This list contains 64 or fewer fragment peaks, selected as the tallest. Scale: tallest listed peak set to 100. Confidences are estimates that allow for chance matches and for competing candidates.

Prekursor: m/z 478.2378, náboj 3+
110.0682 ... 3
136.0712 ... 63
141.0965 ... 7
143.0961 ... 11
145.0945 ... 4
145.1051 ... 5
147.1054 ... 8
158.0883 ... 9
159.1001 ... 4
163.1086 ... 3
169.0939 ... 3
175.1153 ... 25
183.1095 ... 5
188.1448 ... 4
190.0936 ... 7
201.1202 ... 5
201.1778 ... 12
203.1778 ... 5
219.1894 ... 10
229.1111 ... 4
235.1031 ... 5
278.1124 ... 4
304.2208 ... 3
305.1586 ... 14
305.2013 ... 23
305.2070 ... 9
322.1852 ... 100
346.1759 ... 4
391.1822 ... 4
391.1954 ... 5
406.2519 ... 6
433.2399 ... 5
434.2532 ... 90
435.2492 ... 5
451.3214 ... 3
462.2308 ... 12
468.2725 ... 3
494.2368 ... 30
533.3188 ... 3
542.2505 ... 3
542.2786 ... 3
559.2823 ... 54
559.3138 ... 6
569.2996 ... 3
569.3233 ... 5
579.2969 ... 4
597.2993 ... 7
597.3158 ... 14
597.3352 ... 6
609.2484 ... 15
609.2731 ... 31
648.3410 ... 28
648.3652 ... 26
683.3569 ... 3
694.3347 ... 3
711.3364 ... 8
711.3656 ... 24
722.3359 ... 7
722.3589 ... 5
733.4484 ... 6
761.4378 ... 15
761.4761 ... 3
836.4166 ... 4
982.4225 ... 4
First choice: (itraq8)-EYNLDGDFR
Confidence: 0.99
PTMs: an iTRAQ 8-plex tag on the N-terminus
Chemical formula: C56[13C]7H93N16[15N]O21
Precursor mass error: -1.5 ppm
Matched intensity: 41%
Backbone bonds with an ion: 6 of 8
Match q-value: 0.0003
Measured neutral mass: 1431.692 Da
Residues whose order the peaks leave open: G6-D7, F8-R9
Identified fragments:
278.1124,int(YN)
305.1586,y2-NH3+
322.1852,y2+
391.1954,int(YNL)
434.2532,b1+
494.2368,y4+
569.3233,a2+
579.2969,b2-H2O+
597.3158,b2+
609.2731,y5+
683.3569,a3+
694.3347,b3-NH3+
711.3656,b3+
722.3359,y6+
982.4225,y8-NH3+

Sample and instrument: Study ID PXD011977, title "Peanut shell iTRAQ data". Biological source: Arachis hypogaea. The proteins were cleaved with trypsin. Instrument used: TripleTOF 5600.